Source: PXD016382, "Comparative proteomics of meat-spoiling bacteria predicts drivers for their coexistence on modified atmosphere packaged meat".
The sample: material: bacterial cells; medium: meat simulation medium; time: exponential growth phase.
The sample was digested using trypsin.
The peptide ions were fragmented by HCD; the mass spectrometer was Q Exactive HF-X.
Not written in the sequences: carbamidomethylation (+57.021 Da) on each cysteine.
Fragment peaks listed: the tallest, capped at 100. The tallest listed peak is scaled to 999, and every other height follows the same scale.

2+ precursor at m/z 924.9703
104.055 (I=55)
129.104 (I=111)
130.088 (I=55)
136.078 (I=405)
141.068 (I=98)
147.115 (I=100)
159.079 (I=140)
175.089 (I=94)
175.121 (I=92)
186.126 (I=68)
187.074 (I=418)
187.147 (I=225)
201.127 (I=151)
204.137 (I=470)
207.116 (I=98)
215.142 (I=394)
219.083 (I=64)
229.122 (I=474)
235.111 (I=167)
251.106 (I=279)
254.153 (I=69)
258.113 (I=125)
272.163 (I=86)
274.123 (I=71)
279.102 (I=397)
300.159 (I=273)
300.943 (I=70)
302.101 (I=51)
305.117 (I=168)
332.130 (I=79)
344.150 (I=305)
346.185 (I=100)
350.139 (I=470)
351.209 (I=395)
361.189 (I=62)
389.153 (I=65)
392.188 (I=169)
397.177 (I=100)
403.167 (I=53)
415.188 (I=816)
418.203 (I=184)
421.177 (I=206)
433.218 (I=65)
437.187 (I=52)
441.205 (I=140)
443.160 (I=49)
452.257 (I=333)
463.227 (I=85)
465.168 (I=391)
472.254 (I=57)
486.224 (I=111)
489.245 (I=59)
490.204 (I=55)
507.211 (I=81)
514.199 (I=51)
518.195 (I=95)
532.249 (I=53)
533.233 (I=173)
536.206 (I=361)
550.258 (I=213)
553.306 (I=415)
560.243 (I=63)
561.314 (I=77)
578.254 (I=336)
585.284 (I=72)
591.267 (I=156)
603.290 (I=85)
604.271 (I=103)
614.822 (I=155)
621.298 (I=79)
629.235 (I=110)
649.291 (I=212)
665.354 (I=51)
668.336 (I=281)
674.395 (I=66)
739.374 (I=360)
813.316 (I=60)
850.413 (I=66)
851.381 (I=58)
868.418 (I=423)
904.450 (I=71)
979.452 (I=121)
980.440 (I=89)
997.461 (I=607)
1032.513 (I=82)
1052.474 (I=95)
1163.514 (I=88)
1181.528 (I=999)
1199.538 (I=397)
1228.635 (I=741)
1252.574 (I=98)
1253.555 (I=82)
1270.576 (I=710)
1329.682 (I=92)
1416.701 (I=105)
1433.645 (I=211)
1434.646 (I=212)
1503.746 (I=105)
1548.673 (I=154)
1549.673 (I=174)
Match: TLMSSTPVQDDISLADR
Probability correct: 99%
Lower-ranked matches: n/a
Mods: none | Elemental formula: C76H129N21O30S | Theoretical neutral mass: 1847.8935 Da | Error: +17.6 ppm | Matched intensity: 13% | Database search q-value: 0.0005 | Precursor neutral mass: 1847.926 Da | Order taken from the database: T1-L2, P7-V8, I12-L14, A15-D16
Annotated peaks: imm(M) 104.055, y1 175.121, a2 187.147, b2 215.142, b3 346.185, y3 361.189, b4 433.218, b6-H2O 603.290, y11++ 614.822, b6 621.298, y6 674.395, y8 904.450, y9 1032.513, y11 1228.635, y12 1329.682, y14 1503.746